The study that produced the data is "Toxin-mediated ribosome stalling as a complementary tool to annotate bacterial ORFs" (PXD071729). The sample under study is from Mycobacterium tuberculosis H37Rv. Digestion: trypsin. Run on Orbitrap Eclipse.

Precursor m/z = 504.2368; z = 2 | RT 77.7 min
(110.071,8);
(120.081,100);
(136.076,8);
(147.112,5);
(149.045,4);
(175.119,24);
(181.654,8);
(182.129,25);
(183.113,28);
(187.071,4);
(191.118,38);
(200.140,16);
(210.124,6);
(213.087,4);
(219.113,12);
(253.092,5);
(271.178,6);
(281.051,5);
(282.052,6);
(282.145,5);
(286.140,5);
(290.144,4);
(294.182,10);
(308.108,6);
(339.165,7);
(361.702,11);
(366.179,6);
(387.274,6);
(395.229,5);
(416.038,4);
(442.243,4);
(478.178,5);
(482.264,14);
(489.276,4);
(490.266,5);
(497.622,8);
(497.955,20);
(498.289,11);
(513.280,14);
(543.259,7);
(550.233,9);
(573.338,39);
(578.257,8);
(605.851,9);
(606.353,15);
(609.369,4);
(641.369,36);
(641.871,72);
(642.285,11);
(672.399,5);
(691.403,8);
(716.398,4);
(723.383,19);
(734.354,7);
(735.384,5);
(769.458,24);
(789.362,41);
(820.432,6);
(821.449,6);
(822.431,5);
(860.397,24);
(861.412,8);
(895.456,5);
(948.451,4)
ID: FAFC[Carbamidomethyl]STFK
Match probability: 99%
Cleavages seen: 7 of 7
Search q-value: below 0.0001
Fragment assignments:
(110.071,8) <unassigned>;
(120.081,100) <imm(F)>;
(136.076,8) <unassigned>;
(147.112,5) <y(1)+>;
(149.045,4) <unassigned>;
(175.119,24) <unassigned>;
(181.654,8) <unassigned>;
(182.129,25) <unassigned>;
(183.113,28) <unassigned>;
(187.071,4) <unassigned>;
(191.118,38) <a(2)+>;
(200.140,16) <unassigned>;
(210.124,6) <unassigned>;
(213.087,4) <unassigned>;
(219.113,12) <b(2)+>;
(253.092,5) <unassigned>;
(271.178,6) <unassigned>;
(281.051,5) <unassigned>;
(282.052,6) <unassigned>;
(282.145,5) <unassigned>;
(286.140,5) <unassigned>;
(290.144,4) <unassigned>;
(294.182,10) <y(2)+>;
(308.108,6) <unassigned>;
(339.165,7) <unassigned>;
(361.702,11) <unassigned>;
(366.179,6) <b(3)+>;
(387.274,6) <unassigned>;
(395.229,5) <y(3)+>;
(416.038,4) <unassigned>;
(442.243,4) <unassigned>;
(478.178,5) <unassigned>;
(482.264,14) <y(4)+>;
(489.276,4) <unassigned>;
(490.266,5) <unassigned>;
(497.622,8) <unassigned>;
(497.955,20) <unassigned>;
(498.289,11) <unassigned>;
(513.280,14) <unassigned>;
(543.259,7) <unassigned>;
(550.233,9) <unassigned>;
(573.338,39) <unassigned>;
(578.257,8) <unassigned>;
(605.851,9) <unassigned>;
(606.353,15) <unassigned>;
(609.369,4) <unassigned>;
(641.369,36) <unassigned>;
(641.871,72) <unassigned>;
(642.285,11) <y(5)+>;
(672.399,5) <unassigned>;
(691.403,8) <unassigned>;
(716.398,4) <unassigned>;
(723.383,19) <unassigned>;
(734.354,7) <unassigned>;
(735.384,5) <unassigned>;
(769.458,24) <unassigned>;
(789.362,41) <y(6)+>;
(820.432,6) <unassigned>;
(821.449,6) <unassigned>;
(822.431,5) <unassigned>;
(860.397,24) <y(7)+>;
(861.412,8) <unassigned>;
(895.456,5) <unassigned>;
(948.451,4) <unassigned>